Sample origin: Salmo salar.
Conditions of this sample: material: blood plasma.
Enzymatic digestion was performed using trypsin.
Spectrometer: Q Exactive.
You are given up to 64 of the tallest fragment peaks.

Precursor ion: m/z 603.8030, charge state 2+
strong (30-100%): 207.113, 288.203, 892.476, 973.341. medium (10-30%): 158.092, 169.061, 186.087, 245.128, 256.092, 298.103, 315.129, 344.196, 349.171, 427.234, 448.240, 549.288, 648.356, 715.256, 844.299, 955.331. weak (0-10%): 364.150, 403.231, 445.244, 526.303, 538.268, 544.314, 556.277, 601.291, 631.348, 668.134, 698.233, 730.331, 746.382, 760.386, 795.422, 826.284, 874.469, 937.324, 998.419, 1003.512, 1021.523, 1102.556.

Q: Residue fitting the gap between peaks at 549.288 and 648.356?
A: Spacing 99.068 -> valine (V), residue mass 99.068.

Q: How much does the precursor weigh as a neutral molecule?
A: Computed: 1205.591 Da. Method: (m/z − 1.00728) × 2.

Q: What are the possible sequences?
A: NAEPFVTVSDK
Confidence in the match: very high, 99%
Other possibilities: none

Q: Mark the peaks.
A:
- 892.476: y8
- 186.087: b2
- 549.288: y5
- 158.092: a2
- 315.129: b3
- 169.061: b2-17
- 349.171: y3
- 648.356: y6
- 344.196: internal PFV
- 298.103: b3-17
- 448.240: y4
- 445.244: internal PFVT
- 795.422: y7
- 1003.512: y9-18
- 1021.523: y9
- 874.469: y8-18
- 544.314: internal PFVTV
- 538.268: y10-17^2
- 631.348: internal PFVTVS

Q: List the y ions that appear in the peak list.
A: y3, y4, y5, y6, y7, y8 and y9.